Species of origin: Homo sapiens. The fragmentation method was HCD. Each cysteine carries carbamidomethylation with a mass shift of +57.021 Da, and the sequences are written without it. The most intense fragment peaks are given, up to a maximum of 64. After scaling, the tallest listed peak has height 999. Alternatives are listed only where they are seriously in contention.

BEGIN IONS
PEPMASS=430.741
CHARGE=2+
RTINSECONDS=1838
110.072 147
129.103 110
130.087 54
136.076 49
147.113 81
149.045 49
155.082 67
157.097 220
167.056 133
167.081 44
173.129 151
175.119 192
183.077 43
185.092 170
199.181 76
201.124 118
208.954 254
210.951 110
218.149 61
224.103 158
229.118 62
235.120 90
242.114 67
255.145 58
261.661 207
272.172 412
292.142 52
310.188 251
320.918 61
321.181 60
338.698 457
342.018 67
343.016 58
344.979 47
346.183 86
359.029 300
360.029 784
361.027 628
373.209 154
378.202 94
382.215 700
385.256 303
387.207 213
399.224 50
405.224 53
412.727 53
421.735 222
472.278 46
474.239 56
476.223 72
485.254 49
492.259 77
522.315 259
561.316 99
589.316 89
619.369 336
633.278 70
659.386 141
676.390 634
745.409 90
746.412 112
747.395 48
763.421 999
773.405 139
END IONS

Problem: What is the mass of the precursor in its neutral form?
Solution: 859.467 Da, obtained as 2 × (m/z − 1.00728).

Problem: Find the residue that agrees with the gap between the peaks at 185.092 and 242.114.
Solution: Between the peaks lies a gap of 57.022, matching glycine (G), for which the residue mass is 57.021.

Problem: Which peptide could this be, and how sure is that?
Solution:
#1 PSGPHLPR: 0.99

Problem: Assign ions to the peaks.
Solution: y7 763.42, y7^2+ 382.22, y6 676.39, y6^2+ 338.70, y2 272.17, y5 619.37, y3 385.26, y4 522.32, y5^2+ 310.19, precursor-H2O^2+ 421.74, a2 157.10, y4^2+ 261.66, y1 175.12, b2 185.09, b3-H2O 224.10, y7-H2O^2+ 373.21, immonium H 110.07, a6 561.32, y7-H2O 745.41, int(PH) 235.12, b6 589.32, b5 476.22, int(GP) 155.08, b3 242.11, y2-NH3 255.15, int(GPHL) 405.22, int(GPH) 292.14, b2-H2O 167.08

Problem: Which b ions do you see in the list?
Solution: b2, b3, b5 and b6.